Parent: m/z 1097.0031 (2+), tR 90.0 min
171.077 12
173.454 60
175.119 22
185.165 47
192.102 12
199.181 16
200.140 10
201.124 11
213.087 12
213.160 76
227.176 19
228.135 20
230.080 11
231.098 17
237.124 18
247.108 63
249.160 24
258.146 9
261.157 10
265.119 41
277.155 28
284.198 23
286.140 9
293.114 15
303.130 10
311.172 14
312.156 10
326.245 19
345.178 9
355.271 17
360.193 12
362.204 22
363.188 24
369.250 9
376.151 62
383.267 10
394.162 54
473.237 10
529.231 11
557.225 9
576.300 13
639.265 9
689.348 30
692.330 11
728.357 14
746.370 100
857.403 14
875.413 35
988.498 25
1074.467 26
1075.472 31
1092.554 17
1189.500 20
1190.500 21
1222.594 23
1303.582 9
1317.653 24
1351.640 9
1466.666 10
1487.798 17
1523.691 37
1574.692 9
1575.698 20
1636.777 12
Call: YTEYLGDESFLEGPTENTK
Assignment confidence: 99%
PTMs: none
Calculated mass: 2191.9797 Da
Intensity explained: 50%
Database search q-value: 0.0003
Neutral mass: 2191.992 Da
Peaks accounted for:
171.077 12 unknown
173.454 60 unknown
175.119 22 unknown
185.165 47 unknown
192.102 12 unknown
199.181 16 unknown
200.140 10 unknown
201.124 11 unknown
213.087 12 internal TE-H2O
213.160 76 unknown
227.176 19 unknown
228.135 20 unknown
230.080 11 unknown
231.098 17 internal TE
237.124 18 a2
247.108 63 b2-H2O
249.160 24 internal YL-CO
258.146 9 unknown
261.157 10 unknown
265.119 41 b2
277.155 28 internal YL
284.198 23 unknown
286.140 9 internal LGD
293.114 15 internal EY
303.130 10 unknown
311.172 14 unknown
312.156 10 unknown
326.245 19 unknown
345.178 9 y3-NH3
355.271 17 unknown
360.193 12 unknown
362.204 22 y3
363.188 24 unknown
369.250 9 unknown
376.151 62 b3-H2O
383.267 10 unknown
394.162 54 b3
473.237 10 y4-H2O
529.231 11 a4
557.225 9 b4
576.300 13 unknown
639.265 9 unknown
689.348 30 y6
692.330 11 unknown
728.357 14 y7-H2O
746.370 100 y7
857.403 14 y8-H2O
875.413 35 y8
988.498 25 y9
1074.467 26 unknown
1075.472 31 unknown
1092.554 17 unknown
1189.500 20 unknown
1190.500 21 unknown
1222.594 23 y11
1303.582 9 unknown
1317.653 24 unknown
1351.640 9 y12
1466.666 10 y13
1487.798 17 unknown
1523.691 37 y14
1574.692 9 unknown
1575.698 20 unknown
1636.777 12 y15

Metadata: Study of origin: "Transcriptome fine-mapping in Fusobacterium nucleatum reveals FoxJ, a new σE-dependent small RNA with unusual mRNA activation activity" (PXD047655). Sampled organism(s): Fusobacterium nucleatum subsp. nucleatum ATCC 23726. Experimental condition: strain: ATCC 23726; material: cells; genome: NZ_CP028109.1. The digest was prepared with trypsin. The measurements used Orbitrap Fusion as the mass spectrometer and HCD for fragmentation.